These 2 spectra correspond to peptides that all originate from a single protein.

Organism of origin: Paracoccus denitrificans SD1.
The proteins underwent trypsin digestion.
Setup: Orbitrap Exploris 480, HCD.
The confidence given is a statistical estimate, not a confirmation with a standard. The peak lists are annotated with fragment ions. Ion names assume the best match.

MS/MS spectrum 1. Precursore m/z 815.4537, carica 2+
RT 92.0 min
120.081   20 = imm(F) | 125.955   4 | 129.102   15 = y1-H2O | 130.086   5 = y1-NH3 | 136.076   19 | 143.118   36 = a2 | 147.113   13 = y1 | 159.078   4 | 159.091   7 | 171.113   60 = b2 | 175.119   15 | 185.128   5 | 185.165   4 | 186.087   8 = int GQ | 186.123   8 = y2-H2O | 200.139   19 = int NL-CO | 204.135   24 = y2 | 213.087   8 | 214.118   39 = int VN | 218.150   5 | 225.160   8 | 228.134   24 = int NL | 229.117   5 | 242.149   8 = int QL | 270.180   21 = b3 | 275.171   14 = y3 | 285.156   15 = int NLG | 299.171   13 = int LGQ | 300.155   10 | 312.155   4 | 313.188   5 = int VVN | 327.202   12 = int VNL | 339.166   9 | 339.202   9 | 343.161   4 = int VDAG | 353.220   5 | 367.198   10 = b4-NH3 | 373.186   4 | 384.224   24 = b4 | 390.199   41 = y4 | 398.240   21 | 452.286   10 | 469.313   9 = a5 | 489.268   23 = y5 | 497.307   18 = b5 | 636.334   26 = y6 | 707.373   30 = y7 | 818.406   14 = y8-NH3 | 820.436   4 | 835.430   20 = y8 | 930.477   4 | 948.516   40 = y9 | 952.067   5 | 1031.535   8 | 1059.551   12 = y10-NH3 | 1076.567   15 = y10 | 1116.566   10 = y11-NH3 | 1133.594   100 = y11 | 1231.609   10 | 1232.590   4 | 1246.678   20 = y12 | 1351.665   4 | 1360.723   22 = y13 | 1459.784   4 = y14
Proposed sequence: AVVNLGQLQAFVDAGK - 0.99

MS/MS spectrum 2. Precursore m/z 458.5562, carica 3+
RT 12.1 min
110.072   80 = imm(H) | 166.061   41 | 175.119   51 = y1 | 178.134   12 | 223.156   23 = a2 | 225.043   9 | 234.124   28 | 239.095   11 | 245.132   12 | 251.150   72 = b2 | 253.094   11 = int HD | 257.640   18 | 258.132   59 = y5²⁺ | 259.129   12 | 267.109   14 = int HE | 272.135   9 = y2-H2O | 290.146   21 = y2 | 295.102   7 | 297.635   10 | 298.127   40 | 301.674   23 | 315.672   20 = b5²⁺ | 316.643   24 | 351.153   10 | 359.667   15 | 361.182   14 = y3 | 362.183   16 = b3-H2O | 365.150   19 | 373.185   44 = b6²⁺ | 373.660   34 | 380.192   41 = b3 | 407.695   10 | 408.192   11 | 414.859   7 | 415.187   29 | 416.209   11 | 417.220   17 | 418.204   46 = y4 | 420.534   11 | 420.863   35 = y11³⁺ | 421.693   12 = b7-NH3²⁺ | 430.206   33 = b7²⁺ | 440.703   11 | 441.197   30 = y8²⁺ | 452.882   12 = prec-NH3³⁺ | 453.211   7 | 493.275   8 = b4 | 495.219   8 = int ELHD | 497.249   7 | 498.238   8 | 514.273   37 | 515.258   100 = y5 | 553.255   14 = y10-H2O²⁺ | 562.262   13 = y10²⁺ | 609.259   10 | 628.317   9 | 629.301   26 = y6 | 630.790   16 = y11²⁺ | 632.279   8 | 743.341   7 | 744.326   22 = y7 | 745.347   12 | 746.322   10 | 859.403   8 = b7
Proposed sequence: LHELHDNPGAN[+0.9840]R - 0.98

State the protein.
Large ribosomal subunit protein uL15 (rplO, A1B047).

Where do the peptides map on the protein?
LHELHDNPGANR (3-14), AVVNLGQLQAFVDAGK (74-89).

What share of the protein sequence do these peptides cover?
28 of 161 residues; coverage 17%.